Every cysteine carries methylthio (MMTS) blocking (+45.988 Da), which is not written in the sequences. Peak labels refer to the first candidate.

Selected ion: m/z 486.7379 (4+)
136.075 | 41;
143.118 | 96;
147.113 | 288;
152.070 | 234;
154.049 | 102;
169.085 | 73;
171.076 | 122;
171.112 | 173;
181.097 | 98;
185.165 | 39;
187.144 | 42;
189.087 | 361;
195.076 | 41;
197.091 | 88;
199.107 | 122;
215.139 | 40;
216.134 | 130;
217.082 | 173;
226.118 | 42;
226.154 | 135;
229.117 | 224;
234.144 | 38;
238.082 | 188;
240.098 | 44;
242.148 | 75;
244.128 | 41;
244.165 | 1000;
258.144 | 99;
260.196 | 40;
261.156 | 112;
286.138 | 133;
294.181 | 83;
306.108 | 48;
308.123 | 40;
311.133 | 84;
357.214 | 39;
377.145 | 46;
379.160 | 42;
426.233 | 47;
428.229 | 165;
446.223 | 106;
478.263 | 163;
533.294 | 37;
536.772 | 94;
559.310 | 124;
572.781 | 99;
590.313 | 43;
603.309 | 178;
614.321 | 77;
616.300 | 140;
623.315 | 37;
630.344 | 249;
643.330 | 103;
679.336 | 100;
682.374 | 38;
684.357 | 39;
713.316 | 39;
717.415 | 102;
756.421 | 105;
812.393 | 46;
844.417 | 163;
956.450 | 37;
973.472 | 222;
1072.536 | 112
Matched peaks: 147.11 y1+ +K, 260.20 y2+ +L, 590.31 y5+ +ENS, 572.78 y10++, 616.30 y11++ +S, 217.08 b2+ +SE, 189.09 a2+, 286.14 a3+
First choice: SEPTLNASSSDHKENSLK
Confidence in the match: probable
Modified residues: none; Formula: C79H130N24O33; Monoisotopic mass: 1942.9232 Da; Error: -0.4 ppm; Intensity explained: 17%; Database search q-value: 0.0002; Protein's organism: Saccharomyces cerevisiae; Neutral mass: 1942.922 Da; Residues the ladder does not order: S1-E2, P3-A7, S9-K13, E14-S16

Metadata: Taxon: Saccharomyces cerevisiae. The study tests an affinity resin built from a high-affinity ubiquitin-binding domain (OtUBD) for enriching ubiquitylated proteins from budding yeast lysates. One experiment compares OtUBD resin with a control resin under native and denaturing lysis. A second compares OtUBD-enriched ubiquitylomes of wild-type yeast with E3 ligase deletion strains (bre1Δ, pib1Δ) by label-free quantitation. Sample conditions: material: whole cell lysate, affinity pulldown eluate; medium: YPD; time: mid-exponential phase. Enzymatic digestion was performed using trypsin. The spectra were recorded on Q Exactive.